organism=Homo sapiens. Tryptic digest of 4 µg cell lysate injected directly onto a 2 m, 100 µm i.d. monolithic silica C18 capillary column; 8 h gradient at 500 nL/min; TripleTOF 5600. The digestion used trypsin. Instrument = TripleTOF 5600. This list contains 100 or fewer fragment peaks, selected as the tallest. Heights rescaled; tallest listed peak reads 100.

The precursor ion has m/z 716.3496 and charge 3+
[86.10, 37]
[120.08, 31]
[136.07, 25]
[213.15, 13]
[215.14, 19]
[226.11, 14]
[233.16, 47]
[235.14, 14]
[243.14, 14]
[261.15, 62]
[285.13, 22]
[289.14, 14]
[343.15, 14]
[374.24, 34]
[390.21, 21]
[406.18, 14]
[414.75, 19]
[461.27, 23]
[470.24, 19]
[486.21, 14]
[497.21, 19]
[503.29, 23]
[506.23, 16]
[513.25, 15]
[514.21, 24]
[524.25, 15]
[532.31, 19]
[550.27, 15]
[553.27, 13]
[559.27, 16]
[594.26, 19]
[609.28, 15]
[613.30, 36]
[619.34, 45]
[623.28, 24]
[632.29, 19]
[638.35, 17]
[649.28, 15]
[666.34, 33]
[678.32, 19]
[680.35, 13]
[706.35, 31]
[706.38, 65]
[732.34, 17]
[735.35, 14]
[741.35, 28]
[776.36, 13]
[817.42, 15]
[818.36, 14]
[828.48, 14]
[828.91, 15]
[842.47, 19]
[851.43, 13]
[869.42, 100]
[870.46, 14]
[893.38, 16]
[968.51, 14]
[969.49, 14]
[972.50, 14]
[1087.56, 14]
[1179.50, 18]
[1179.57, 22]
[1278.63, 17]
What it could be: {"LFIEYPTGSGNVYSSASGVAK": 0.99}
Modifications: none
Theoretical neutral mass: 2146.0582 Da
Mass error: -14.6 ppm
Share of listed intensity explained: 48%
Backbone bonds with an ion: 10 of 20
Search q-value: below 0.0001
Protein's organism: Homo sapiens
Measured neutral mass: 2146.027 Da
Order not shown by the fragments: L1-F2, I3-E4, P6-N11, G18-K21
Peak identities:
mz,ion
374.24,y4
461.27,y5
532.31,y6
619.34,y7
706.38,y8
869.42,y9
968.51,y10
741.35,y16 2+
261.15,b2
503.29,b4
666.34,b5
1179.57,b11
1278.63,b12
851.43,y9-H2O
233.16,a2
638.35,a5
553.27,internal FIEY
86.10,immonium L/I
120.08,immonium F
136.07,immonium Y